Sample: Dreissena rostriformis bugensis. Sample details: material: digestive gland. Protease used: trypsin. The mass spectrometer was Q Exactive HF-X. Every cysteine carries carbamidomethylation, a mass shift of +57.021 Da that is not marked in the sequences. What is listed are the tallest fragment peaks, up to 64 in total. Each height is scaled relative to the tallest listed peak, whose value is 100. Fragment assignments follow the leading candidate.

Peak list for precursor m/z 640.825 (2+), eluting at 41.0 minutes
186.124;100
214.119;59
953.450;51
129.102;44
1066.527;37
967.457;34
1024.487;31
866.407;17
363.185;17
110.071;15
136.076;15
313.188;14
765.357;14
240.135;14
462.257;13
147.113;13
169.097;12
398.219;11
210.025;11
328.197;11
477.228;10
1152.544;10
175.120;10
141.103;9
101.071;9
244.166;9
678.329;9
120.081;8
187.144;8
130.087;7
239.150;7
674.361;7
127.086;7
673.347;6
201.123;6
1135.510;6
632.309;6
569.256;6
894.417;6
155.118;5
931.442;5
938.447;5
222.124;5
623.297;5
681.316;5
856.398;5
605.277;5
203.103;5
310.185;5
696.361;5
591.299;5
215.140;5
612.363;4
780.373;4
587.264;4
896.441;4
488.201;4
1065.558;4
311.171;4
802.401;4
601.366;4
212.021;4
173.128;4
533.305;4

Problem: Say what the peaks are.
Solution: 101.07 [Q immonium]; 136.08 [Y immonium]; 175.12 [y1+]; 239.15 [b2-H2O+]; 240.14 [b2-NH3+]; 310.19 [b3-H2O+]; 311.17 [b3-NH3+]; 328.20 [b3+]; 477.23 [y8++]; 533.31 [y5+]; 632.31 [precursor-NH3++]; 696.36 [y6+]; 856.40 [y7+]; 931.44 [b8-NH3+]; 953.45 [y8+]; 1024.49 [y9+]; 1135.51 [y10-NH3+]; 1152.54 [y10+]

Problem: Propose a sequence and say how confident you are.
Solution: KQAPCYSLTGR
Estimated probability: 0.99